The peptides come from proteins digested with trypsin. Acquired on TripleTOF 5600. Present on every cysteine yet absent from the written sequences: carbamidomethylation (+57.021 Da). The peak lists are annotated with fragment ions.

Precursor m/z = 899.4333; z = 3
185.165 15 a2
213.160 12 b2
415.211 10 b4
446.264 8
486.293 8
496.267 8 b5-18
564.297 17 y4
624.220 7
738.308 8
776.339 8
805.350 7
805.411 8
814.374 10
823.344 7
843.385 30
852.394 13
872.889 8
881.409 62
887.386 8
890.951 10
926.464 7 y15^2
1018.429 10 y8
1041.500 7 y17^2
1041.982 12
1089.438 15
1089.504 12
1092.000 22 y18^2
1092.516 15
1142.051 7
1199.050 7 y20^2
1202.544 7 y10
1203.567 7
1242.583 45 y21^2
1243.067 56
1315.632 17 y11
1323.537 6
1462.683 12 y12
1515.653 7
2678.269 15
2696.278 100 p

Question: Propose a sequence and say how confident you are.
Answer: LVSDVTDDELFFLLAHDSDQFNR (99%)

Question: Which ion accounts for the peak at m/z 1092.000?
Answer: For m/z 1092.000, the assignment is y18^2: the last 18 residues (TDDELFFLLAHDSDQFNR), charge 2+.

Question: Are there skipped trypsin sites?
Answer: Missed sites: 0.